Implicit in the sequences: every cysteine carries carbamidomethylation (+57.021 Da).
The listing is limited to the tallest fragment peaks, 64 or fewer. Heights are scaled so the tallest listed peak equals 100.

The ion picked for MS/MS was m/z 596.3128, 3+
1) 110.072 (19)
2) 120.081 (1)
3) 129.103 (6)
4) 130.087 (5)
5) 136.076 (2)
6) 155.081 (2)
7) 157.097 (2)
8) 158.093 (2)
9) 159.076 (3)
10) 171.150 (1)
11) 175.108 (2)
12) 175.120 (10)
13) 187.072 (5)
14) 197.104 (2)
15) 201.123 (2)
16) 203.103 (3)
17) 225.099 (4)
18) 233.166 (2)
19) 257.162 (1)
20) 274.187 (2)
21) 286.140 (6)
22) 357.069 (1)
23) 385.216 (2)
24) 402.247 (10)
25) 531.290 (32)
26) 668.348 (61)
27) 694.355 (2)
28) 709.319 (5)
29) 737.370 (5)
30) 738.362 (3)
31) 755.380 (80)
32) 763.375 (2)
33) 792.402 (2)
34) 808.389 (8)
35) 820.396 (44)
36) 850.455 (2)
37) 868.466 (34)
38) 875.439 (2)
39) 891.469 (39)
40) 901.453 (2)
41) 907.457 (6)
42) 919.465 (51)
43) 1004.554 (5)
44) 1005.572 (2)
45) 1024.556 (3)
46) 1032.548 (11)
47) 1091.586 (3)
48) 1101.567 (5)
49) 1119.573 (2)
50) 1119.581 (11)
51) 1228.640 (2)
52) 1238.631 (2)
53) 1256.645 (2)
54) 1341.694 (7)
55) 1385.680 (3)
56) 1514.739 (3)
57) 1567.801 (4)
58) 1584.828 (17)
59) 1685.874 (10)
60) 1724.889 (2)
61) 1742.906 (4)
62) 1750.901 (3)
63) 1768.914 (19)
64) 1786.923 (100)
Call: TTSRPYGGVLSHEQVR
P(correct): 0.99
Matched intensity: 88%
Cleavages seen: 12 of 15
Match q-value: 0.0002
Observed mass: 1785.917 Da
Order not fixed by the main ion series: S3-R4, P5-G7
What each peak is: 175.120 y1, 274.187 y2, 402.247 y3, 531.290 y4, 668.348 y5, 755.380 y6, 868.466 y7, 1024.556 y9, 1341.694 y12, 1584.828 y14, 1685.874 y15, 203.103 b2, 763.375 b7, 820.396 b8, 919.465 b9, 1032.548 b10, 1119.581 b11, 1256.645 b12, 1385.680 b13, 158.093 y1-NH3, 257.162 y2-NH3, 385.216 y3-NH3, 737.370 y6-H2O, 738.362 y6-NH3, 850.455 y7-H2O, 1567.801 y14-NH3, 901.453 b9-H2O, 1101.567 b11-H2O, 1238.631 b12-H2O, 175.108 a2, 792.402 a8, 891.469 a9, 1004.554 a10, 1091.586 a11, 1228.640 a12, 1786.923 prec, 129.103 GV-CO internal, 157.097 GV internal, 197.104 SH-CO internal, 201.123 LS internal, 225.099 SH internal, 110.072 imm(H), 136.076 imm(Y)

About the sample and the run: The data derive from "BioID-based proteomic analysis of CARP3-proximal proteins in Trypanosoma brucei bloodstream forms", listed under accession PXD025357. The sample is from Trypanosoma brucei. The proteins were cleaved with trypsin. The instrument in this experiment was Q Exactive. The software merged each recognised isotope cluster into one peak at charge 1.